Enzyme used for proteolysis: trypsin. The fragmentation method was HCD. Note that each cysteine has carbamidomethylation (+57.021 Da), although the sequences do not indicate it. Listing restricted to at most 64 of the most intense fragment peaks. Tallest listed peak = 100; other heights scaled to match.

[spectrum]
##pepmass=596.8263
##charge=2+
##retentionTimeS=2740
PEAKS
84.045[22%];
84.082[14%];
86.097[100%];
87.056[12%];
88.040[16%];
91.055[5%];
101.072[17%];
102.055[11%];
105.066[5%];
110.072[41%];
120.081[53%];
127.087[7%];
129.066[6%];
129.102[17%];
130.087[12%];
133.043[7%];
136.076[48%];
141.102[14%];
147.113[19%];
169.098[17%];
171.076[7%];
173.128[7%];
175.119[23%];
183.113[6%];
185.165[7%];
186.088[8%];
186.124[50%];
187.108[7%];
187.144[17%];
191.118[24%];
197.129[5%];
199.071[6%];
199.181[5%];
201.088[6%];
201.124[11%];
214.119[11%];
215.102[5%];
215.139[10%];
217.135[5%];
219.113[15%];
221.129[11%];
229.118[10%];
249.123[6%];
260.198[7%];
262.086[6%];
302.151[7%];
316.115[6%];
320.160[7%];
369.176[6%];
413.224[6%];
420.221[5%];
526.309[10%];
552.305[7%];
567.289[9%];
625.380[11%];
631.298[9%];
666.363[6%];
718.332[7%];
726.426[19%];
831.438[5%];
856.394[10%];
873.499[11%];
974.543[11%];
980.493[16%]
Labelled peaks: y1 at 175.119; y3 at 413.224; y4 at 526.309; y5 at 625.380; y6 at 726.426; y7 at 873.499; y8 at 974.543; b2 at 219.113; b3 at 320.160; y9-H2O++ at 552.305; b3-H2O at 302.151; a2 at 191.118; imm L/I at 86.097; imm H at 110.072; imm F at 120.081
Shortlist:
1. AFTFTVLTHR (99%)
Formula: C56H85N15O14; Monoisotopic mass: 1191.6400 Da; Precursor mass error: -1.7 ppm; Share of listed intensity explained: 39%; Bonds covered: 7 of 9; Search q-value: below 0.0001; Measured neutral mass: 1191.638 Da